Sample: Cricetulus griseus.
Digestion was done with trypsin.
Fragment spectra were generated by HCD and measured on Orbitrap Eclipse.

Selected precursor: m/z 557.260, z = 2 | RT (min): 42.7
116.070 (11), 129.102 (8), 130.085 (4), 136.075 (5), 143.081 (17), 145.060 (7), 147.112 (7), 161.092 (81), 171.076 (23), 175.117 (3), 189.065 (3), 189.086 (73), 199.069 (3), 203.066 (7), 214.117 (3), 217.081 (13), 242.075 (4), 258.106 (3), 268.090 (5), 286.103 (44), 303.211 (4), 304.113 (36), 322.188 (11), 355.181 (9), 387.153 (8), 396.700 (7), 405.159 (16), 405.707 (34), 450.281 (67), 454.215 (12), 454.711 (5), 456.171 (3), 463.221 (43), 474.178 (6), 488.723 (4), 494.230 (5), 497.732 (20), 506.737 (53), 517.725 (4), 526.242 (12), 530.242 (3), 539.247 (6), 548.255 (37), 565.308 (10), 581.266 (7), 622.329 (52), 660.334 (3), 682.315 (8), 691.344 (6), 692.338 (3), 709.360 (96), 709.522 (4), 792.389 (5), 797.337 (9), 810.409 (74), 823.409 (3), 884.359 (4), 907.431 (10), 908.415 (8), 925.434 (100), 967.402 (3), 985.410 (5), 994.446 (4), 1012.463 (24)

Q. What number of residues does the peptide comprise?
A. Number of residues: 10.

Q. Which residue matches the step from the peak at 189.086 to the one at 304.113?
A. The gap amounts to 115.027; the matching residue is aspartate (D) at residue mass 115.027.

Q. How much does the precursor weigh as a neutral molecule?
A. 1112.505 Da, which is the difference m/z − 1.00728 multiplied by 2.

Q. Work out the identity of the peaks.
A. y1 +K = 147.11, y2 +R = 303.21, y3 +F = 450.28, y4 +D = 565.31, y5 +G = 622.33, y6 +S = 709.36, y6++ = 355.18, y7 +T = 810.41, y7++ = 405.71, y8 +D = 925.43, y8++ = 463.22, y9 +S = 1012.46, y9++ = 506.74, b2 +TS = 189.09, b3 +D = 304.11, b4 +T = 405.16, b9 = 967.40, y1-H2O = 129.10, y1-NH3 = 130.09, y6-H2O = 691.34, y6-NH3 = 692.34, y7-H2O = 792.39, y7-H2O++ = 396.70, y8-H2O = 907.43, y8-NH3 = 908.42, y8-H2O++ = 454.22, y8-NH3++ = 454.71, y9-H2O = 994.45, y9-H2O++ = 497.73, b2-H2O = 171.08, b3-H2O = 286.10, b4-H2O = 387.15, b5-H2O = 474.18, a2 = 161.09, precursor-H2O++ = 548.26, internal SG = 145.06, internal DT-H2O = 199.07, internal SD = 203.07, internal DT = 217.08

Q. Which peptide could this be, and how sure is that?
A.
#1 TSDTSGDFRK 99%

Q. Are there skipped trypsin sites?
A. After R9; 1 in total.